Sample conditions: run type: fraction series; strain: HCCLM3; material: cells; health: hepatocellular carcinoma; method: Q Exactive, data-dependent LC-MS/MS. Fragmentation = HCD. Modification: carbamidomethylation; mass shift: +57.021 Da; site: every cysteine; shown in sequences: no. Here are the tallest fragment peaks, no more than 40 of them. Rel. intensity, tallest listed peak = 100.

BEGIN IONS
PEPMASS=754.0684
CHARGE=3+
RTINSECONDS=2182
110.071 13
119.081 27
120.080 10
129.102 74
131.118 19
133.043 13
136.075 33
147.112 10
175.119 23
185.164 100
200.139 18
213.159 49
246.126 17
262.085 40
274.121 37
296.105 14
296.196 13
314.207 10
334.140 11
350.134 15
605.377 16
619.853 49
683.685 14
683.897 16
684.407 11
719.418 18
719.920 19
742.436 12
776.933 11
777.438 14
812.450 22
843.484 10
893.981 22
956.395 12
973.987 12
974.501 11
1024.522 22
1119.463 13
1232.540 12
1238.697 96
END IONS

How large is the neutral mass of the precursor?
The expression (m/z − 1.00728) × 3 evaluates to 2259.183 Da.

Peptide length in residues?
The peptide has 20 residues.

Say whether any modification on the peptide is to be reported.
Negative.

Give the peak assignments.
y1 at 175.119 | y5 at 605.377 | y6 at 742.436 | y7 at 843.484 | y11 at 1238.697 | y11(2+) at 619.853 | y12(2+) at 683.897 | y13(2+) at 719.418 | y14(2+) at 776.933 | y15(2+) at 812.450 | y16(2+) at 893.981 | y18(2+) at 1024.522 | b2 at 213.159 | b3 at 314.207 | b3-H2O at 296.196 | a2 at 185.164 | internal-AK at 200.139 | internal-TC at 262.085 | internal-YAD at 350.134 | imm H at 110.071 | imm F at 120.080 | imm C(cam) at 133.043 | imm Y at 136.075 | y13(2+) isotope at 719.920 | y14(2+) isotope at 777.438

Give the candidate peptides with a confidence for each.
VITCYADAKPGLQTHGFIIR [secure, 99%]

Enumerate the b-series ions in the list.
b2 and b3.

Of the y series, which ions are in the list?
y1, y5, y6, y7, y11, y12, y13, y14, y15, y16 and y18.